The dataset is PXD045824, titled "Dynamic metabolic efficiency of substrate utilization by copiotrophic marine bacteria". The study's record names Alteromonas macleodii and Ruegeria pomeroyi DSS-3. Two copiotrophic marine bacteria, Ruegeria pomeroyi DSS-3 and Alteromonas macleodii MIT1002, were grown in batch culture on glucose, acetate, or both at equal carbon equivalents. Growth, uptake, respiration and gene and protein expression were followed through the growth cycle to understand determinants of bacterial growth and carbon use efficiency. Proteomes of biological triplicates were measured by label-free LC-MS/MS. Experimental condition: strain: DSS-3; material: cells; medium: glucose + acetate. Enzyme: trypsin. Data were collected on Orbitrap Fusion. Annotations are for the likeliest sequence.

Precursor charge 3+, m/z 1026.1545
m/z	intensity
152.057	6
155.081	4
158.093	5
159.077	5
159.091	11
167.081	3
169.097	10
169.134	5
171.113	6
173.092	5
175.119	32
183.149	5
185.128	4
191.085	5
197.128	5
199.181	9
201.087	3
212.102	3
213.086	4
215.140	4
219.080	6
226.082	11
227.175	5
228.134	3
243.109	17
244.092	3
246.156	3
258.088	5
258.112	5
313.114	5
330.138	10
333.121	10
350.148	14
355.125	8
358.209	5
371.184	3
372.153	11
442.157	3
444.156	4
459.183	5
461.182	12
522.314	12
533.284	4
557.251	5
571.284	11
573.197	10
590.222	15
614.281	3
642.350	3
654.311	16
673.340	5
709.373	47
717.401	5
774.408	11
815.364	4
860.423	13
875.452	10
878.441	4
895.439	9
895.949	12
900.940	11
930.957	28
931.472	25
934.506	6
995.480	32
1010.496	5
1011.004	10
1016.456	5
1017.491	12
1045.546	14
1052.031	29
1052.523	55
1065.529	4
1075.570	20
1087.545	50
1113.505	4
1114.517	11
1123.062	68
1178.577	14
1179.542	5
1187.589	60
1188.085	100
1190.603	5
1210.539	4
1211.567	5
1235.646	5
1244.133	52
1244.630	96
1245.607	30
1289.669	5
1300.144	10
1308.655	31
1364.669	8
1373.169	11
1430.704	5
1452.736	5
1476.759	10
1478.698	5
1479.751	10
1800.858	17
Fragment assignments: 175.119 y1 | 774.408 y8 | 875.452 y9 | 1075.570 y11 | 1190.603 y12 | 709.373 y14^2 | 895.439 y17^2 | 930.957 y18^2 | 995.480 y19^2 | 1052.031 y20^2 | 1087.545 y21^2 | 1123.062 y22^2 | 1187.589 y23^2 | 1244.133 y24^2 | 1308.655 y25^2 | 219.080 b2 | 333.121 b3 | 461.182 b4 | 590.222 b5 | 158.093 y1-NH3 | 1178.577 y23-H2O^2 | 1300.144 y25-NH3^2 | 444.156 b4-NH3 | 573.197 b5-NH3 | 191.085 a2 | 155.081 int AT-H2O | 159.077 int TG | 169.097 int PA | 173.092 int AT | 185.128 int AI | 197.128 int IT-H2O | 201.087 int EA | 215.140 int IT | 243.109 int NQ | 330.138 int SNQ | 372.153 int NQE | 459.183 int SNQE | 159.091 Imm-W | 895.949 y17^2 iso1 | 1188.085 y23^2 iso1 | 1244.630 y24^2 iso1
Leading candidate: MSNQELEAAIEAAWDARDSITPATTGATR
P(correct): 99%
Precursor mass error: -4.9 ppm
Bond coverage: 17 of 28
Species: Ruegeria pomeroyi
Observed mass: 3075.442 Da
Stretches of unproven order: M1-S2, A13-D15, A16-R17, S19-I20, P22-T28